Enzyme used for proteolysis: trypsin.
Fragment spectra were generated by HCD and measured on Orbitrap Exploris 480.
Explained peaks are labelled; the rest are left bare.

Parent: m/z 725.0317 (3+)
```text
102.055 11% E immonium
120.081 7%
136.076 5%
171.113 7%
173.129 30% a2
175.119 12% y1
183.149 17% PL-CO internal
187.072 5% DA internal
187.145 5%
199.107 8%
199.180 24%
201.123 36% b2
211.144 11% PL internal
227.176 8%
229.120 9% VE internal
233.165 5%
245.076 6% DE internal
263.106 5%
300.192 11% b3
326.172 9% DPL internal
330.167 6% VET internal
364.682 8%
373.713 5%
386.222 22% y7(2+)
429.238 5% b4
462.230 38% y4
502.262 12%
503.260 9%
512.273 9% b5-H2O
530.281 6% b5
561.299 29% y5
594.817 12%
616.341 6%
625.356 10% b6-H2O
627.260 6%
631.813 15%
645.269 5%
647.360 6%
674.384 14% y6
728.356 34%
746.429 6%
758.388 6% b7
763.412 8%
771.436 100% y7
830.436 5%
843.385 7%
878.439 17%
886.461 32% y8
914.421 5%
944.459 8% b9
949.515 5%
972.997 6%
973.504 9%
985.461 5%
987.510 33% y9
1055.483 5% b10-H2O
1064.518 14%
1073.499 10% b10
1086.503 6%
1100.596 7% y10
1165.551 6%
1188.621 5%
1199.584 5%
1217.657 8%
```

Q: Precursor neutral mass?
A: 2172.073 Da, obtained as 3 × (m/z − 1.00728).

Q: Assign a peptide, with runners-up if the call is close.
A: SLVETIDADELTDPLVGTER, probability 0.99
Likely also present: ILPIDIAHVITAADPEPETR [z=3] - 227.176 b2, 502.262 y4, 728.356 y6, 843.385 y7, 914.421 y8, 985.461 y9, 1086.503 y10, 1199.584 y11